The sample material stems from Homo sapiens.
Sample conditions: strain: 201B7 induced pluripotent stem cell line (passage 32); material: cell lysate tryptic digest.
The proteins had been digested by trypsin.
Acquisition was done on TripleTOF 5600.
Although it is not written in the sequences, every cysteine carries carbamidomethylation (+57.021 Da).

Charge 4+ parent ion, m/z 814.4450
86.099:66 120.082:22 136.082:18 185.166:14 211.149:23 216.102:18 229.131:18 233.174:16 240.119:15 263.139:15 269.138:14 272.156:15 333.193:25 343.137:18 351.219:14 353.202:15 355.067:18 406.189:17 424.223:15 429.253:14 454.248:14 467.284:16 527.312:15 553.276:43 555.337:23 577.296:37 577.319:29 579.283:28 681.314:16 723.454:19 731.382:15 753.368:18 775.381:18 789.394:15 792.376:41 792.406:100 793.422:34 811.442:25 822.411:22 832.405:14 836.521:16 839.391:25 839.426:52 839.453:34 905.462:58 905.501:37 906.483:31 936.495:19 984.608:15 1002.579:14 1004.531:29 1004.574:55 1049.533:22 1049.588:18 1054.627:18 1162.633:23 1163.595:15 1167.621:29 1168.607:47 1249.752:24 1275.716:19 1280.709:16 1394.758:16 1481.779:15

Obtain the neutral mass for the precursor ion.
3253.751 Da [(m/z − 1.00728) × 4].

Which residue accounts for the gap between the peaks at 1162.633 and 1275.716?
For a gap of 113.083, the match is leucine or isoleucine (L/I), with residue mass 113.084.

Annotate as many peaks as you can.
333.193 = y3 +SAR; 577.319 = y5 +ML; 792.406 = y7 +SQ; 905.501 = y8 +I; 1004.574 = y9 +V; 1167.621 = y10 +Y; 1280.709 = y11 +L; 1394.758 = y12 +N; 1481.779 = y13 +S; 424.223 = b3 +LFY; 839.426 = b7; 936.495 = b8 +P; 1162.633 = b10 +II; 1275.716 = b11 +L; 229.131 = y2-NH3; 429.253 = y4-NH3; 775.381 = y7-NH3; 822.411 = b7-NH3; 811.442 = a7; 120.082 = F immonium

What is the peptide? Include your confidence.
LFYTSNIPIILQSALVSNLYVISQMLSAR
Match confidence: 99%

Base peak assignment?
m/z 792.406 is labelled y7, which refers to the last 7 residues (SQMLSAR), charge 1+.

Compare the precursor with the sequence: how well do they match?
Theoretical m/z = 814.4519, thus error = -8.5 ppm.

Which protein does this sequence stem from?
Protein transport protein Sec61 subunit alpha isoform 1 (SEC61A1, P61619), residues 283 to 311.